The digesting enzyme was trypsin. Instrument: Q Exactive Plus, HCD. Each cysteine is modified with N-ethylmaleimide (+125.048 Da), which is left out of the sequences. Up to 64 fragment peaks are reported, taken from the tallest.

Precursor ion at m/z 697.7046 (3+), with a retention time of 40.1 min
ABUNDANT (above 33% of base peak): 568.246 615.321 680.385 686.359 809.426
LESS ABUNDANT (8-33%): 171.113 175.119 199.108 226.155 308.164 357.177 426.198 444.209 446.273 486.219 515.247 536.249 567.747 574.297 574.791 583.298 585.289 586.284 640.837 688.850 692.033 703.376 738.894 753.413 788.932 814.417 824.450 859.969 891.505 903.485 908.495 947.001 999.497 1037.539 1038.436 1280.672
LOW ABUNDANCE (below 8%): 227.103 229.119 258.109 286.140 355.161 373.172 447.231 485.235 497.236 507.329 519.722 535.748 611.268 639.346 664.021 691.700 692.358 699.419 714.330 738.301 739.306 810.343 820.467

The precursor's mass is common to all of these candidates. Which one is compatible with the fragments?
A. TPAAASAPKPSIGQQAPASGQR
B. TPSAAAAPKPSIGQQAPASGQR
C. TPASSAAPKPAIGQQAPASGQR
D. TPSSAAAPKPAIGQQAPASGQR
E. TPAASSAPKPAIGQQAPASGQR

D

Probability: 0.99
What each peak is: a2 = 171.113; y1 = 175.119; b2 = 199.108; int PK = 226.155; b3 = 286.140; y6++ = 308.164; b4-H2O = 355.161; b4 = 373.172; b5-H2O = 426.198; b5 = 444.209; y4 = 447.231; int PSSAAA = 485.235; b6-H2O = 497.236; int PKPAI = 507.329; b6 = 515.247; b7 = 586.284; y6 = 615.321; b14++ = 639.346; y13++ = 640.837; y21+++ = 664.021; y7 = 686.359; prec-H2O+++ = 691.700; prec-NH3+++ = 692.033; b15++ = 703.376; b16++ = 738.894; y15++ = 753.413; y16++ = 788.932; y8 = 814.417; y17++ = 824.450; y18++ = 859.969; y19++ = 903.485; y20++ = 947.001; y10 = 999.497; y13 = 1280.672
Probable second peptide in the scan: LDQEVEPHSALR (2+, m/z 697.36): b2 = 229.119; b3 = 357.177; y4 = 446.273; b4 = 486.219; b5 = 585.289; y6 = 680.385; b6 = 714.330; y7 = 809.426; y8 = 908.495; y9 = 1037.539